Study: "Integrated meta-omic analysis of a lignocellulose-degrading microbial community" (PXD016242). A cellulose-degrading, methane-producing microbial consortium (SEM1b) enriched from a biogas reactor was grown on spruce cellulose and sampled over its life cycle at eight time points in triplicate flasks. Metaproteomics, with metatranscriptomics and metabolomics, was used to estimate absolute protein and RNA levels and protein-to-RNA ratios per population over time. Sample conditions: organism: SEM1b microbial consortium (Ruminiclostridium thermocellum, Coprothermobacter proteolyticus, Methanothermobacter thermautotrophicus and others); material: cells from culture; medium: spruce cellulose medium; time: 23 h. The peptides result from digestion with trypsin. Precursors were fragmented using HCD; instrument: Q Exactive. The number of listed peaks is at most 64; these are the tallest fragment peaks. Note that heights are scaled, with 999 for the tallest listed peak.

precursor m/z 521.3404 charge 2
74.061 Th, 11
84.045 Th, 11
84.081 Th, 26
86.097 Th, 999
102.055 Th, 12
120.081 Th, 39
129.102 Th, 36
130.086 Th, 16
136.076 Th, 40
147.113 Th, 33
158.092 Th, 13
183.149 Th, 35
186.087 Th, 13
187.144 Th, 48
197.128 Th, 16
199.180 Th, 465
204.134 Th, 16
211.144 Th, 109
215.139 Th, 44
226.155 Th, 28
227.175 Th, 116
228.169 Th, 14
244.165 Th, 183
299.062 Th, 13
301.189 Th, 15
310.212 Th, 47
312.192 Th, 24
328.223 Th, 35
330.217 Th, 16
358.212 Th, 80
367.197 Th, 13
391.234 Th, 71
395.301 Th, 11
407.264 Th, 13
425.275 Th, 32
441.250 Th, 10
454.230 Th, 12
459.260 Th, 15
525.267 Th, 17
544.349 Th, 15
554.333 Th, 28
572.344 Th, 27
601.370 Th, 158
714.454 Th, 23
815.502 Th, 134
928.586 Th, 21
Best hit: IITLPLFPK (0.99)
Monoisotopic mass: 1040.6634 Da
Error: +2.7 ppm
Intensity explained: 90%
Bonds covered: 7 of 8
Protein: UDP-4-keto-6-deoxy-N-acetylglucosamine 4-aminotransferase (Cthe_2221, A3DHJ4)
Organism: Acetivibrio thermocellus
Precursor neutral mass: 1040.666 Da
Ion assignments:
74.061 Th, 11 <immonium T>
84.045 Th, 11 <?>
84.081 Th, 26 <immonium K-17>
86.097 Th, 999 <immonium L/I>
102.055 Th, 12 <?>
120.081 Th, 39 <immonium F>
129.102 Th, 36 <y1-18>
130.086 Th, 16 <y1-17>
136.076 Th, 40 <?>
147.113 Th, 33 <y1>
158.092 Th, 13 <?>
183.149 Th, 35 <internal LP-28>
186.087 Th, 13 <?>
187.144 Th, 48 <internal IT-28>
197.128 Th, 16 <internal IT-18>
199.180 Th, 465 <a2>
204.134 Th, 16 <?>
211.144 Th, 109 <internal LP>
215.139 Th, 44 <internal IT>
226.155 Th, 28 <y2-18>
227.175 Th, 116 <b2>
228.169 Th, 14 <?>
244.165 Th, 183 <y2>
299.062 Th, 13 <?>
301.189 Th, 15 <y5(2+)>
310.212 Th, 47 <b3-18>
312.192 Th, 24 <internal TLP>
328.223 Th, 35 <b3>
330.217 Th, 16 <?>
358.212 Th, 80 <internal PLF>
367.197 Th, 13 <?>
391.234 Th, 71 <y3>
395.301 Th, 11 <?>
407.264 Th, 13 <?>
425.275 Th, 32 <internal ITLP>
441.250 Th, 10 <?>
454.230 Th, 12 <?>
459.260 Th, 15 <?>
525.267 Th, 17 <?>
544.349 Th, 15 <?>
554.333 Th, 28 <?>
572.344 Th, 27 <?>
601.370 Th, 158 <y5>
714.454 Th, 23 <y6>
815.502 Th, 134 <y7>
928.586 Th, 21 <y8>